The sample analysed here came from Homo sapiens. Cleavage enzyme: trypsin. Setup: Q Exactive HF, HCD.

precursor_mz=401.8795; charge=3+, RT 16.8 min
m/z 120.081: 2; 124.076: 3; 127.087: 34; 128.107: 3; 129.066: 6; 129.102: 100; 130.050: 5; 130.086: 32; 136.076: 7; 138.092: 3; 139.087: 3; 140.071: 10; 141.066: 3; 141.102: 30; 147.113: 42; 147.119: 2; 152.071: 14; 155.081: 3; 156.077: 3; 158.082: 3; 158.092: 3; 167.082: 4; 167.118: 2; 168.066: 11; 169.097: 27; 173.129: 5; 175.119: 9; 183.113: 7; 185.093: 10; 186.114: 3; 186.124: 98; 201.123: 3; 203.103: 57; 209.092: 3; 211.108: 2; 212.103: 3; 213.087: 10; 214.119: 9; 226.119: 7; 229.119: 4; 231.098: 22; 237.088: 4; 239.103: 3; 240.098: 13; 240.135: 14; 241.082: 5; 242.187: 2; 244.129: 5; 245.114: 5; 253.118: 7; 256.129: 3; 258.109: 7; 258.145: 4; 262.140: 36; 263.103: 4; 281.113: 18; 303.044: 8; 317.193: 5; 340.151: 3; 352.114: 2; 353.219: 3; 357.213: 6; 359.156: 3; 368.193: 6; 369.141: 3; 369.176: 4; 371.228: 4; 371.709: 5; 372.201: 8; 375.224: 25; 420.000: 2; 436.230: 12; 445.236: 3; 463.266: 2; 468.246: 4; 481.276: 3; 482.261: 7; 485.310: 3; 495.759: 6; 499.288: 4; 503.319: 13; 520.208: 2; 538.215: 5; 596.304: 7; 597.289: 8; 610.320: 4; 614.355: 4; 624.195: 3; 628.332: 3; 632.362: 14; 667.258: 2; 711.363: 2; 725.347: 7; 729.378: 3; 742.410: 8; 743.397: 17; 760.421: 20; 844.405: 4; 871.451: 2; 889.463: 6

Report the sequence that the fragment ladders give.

Since the precursor at m/z 401.8795 has charge 3+, its neutral mass is 1202.617 Da.

y series, reading in from the C-terminus, initial value water plus a proton (19.018):
y1 147.113: +128.095 = K
y2 262.140: +115.027 = D
y3 375.224: +113.084 = L/I
y4 503.319: +128.095 = K
y5 632.362: +129.043 = E
y6 760.421: +128.059 = Q
y7 889.463: +129.042 = E
From the final y ion to the full peptide (MH+): 314.16 = a gap that fits K + W (order open)

Combined: [314.16 Da]EQEKLDK. These steps give only the mass of each gap. Each L may be isoleucine.

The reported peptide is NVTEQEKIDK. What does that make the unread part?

Gap 314.16 -> NVT (314.159)
Peptide mass: 1202.614 Da (calculated).

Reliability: 99%
Interpreted peaks: 147.113 = y1, 262.140 = y2, 375.224 = y3, 503.319 = y4, 632.362 = y5, 760.421 = y6, 889.463 = y7, 445.236 = y7²⁺, 495.759 = y8²⁺, 214.119 = b2, 129.102 = y1-H2O, 130.086 = y1-NH3, 244.129 = y2-H2O, 245.114 = y2-NH3, 357.213 = y3-H2O, 485.310 = y4-H2O, 614.355 = y5-H2O, 742.410 = y6-H2O, 743.397 = y6-NH3, 371.709 = y6-H2O²⁺, 372.201 = y6-NH3²⁺, 871.451 = y7-H2O, 436.230 = y7-H2O²⁺, 186.124 = a2, 353.219 = int(EKI-H2O), 359.156 = int(TEQ), 371.228 = int(EKI), 499.288 = int(QEKI)